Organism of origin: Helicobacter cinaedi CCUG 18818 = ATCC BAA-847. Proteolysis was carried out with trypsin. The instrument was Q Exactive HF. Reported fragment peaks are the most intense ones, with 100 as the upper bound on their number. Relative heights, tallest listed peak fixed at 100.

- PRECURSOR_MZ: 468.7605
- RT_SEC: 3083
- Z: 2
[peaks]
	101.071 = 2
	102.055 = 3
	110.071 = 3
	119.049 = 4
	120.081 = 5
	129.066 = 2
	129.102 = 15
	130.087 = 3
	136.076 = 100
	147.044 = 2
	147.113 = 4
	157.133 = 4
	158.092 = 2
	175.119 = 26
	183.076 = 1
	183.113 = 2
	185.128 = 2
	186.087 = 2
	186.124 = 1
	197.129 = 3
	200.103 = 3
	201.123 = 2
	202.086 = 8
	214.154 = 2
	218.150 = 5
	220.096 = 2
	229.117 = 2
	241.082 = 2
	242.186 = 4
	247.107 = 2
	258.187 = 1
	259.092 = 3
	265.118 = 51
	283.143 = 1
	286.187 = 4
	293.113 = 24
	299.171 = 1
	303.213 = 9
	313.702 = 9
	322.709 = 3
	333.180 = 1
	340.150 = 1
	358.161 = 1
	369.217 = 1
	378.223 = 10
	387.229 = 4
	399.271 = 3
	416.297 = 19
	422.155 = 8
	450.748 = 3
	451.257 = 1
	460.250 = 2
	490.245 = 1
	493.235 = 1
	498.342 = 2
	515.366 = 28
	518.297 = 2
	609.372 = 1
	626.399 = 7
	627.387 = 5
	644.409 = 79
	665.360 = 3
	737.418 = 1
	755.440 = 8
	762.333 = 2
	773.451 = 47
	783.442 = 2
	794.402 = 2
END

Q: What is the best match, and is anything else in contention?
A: YEEVLKR
How sure: 0.99

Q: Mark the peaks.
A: E immonium 102.055; Y immonium 136.076; y1-NH3 158.092; y1 175.119; int(EV-CO) 201.123; int(EV) 229.117; int(EE-H2O) 241.082; int(LK) 242.186; y4 2+ 258.187; int(EE) 259.092; a2 265.118; y2-NH3 286.187; b2 293.113; y2 303.213; y5-H2O 2+ 313.702; y5 2+ 322.709; int(EEV-H2O) 340.150; int(EEV) 358.161; y6-H2O 2+ 378.223; y6 2+ 387.229; y3-NH3 399.271; y3 416.297; b3 422.155; precursor-NH3 2+ 460.250; y4-NH3 498.342; y4 515.366; y5-H2O 626.399; y5-NH3 627.387; y5 644.409; y6-H2O 755.440; y6 773.451

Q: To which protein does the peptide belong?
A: Phosphoribosylaminoimidazole-succinocarboxamide synthase (purC, A0ABN0BBS4), residues 227 to 233.

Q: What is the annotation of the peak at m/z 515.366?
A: For m/z 515.366, the assignment is y4: the last 4 residues (VLKR), charge 1+.

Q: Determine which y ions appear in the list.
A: y1, y2, y3, y4, y5 and y6.